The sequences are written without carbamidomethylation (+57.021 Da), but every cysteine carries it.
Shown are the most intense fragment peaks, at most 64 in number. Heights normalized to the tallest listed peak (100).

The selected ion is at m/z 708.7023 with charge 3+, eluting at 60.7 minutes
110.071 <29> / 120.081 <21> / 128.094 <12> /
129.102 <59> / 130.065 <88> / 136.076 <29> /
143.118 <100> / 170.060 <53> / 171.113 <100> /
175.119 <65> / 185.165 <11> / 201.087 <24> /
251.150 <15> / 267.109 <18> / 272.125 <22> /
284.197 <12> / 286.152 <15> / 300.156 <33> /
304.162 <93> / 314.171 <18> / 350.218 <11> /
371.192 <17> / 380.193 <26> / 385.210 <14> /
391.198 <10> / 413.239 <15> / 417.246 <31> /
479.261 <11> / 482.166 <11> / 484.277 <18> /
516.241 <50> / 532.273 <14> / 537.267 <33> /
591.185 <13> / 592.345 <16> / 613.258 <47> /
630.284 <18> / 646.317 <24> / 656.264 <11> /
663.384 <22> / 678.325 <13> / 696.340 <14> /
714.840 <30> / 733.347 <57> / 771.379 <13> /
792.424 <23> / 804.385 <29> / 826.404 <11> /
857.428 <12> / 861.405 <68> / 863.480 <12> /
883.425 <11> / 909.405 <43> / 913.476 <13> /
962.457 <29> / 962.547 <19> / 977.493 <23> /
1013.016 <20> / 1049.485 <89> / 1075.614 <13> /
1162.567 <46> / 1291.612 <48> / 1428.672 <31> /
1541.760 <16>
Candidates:
  VAEALVLHEISTGASNDLER (almost certain, 99%)
Modifications: none; Molecular formula: C90H150N26O33; Error: -0.4 ppm; Matched intensity: 67%; Bonds covered: 19 of 19; From protein: ATP-dependent zinc metalloprotease FtsH (hflB, A0A857DDS4); Protein positions: 478-497; Taxon: Dehalobacter restrictus; Precursor neutral mass: 2123.085 Da
Peak labels:
110.071 <29> <H immonium> / 120.081 <21> <?> / 128.094 <12> <?> /
129.102 <59> <?> / 130.065 <88> <?> / 136.076 <29> <?> /
143.118 <100> <a_2> / 170.060 <53> <?> / 171.113 <100> <b_2> /
175.119 <65> <y_1> / 185.165 <11> <?> / 201.087 <24> <int(AE)> /
251.150 <15> <int(LH)> / 267.109 <18> <int(HE)> / 272.125 <22> <int(AEA)> /
284.197 <12> <int(ALV)> / 286.152 <15> <y_2-H2O> / 300.156 <33> <b_3> /
304.162 <93> <y_2> / 314.171 <18> <int(EAL)> / 350.218 <11> <int(VLH)> /
371.192 <17> <b_4> / 380.193 <26> <int(LHE)> / 385.210 <14> <int(AEAL)> /
391.198 <10> <?> / 413.239 <15> <int(EALV)> / 417.246 <31> <y_3> /
479.261 <11> <int(VLHE)> / 482.166 <11> <?> / 484.277 <18> <b_5> /
516.241 <50> <y_10-H2O++> / 532.273 <14> <y_4> / 537.267 <33> <?> /
591.185 <13> <?> / 592.345 <16> <?> / 613.258 <47> <?> /
630.284 <18> <?> / 646.317 <24> <y_5> / 656.264 <11> <?> /
663.384 <22> <?> / 678.325 <13> <?> / 696.340 <14> <?> /
714.840 <30> <y_13++> / 733.347 <57> <y_6> / 771.379 <13> <y_14++> /
792.424 <23> <?> / 804.385 <29> <y_7> / 826.404 <11> <?> /
857.428 <12> <?> / 861.405 <68> <y_8> / 863.480 <12> <?> /
883.425 <11> <?> / 909.405 <43> <?> / 913.476 <13> <?> /
962.457 <29> <y_9> / 962.547 <19> <?> / 977.493 <23> <y_18++> /
1013.016 <20> <y_19++> / 1049.485 <89> <y_10> / 1075.614 <13> <b_10> /
1162.567 <46> <y_11> / 1291.612 <48> <y_12> / 1428.672 <31> <y_13> /
1541.760 <16> <y_14>

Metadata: Sample origin: Dehalobacter restrictus. Protein cleavage by trypsin. The peptide ions were fragmented by HCD; the mass spectrometer was Orbitrap Exploris 480.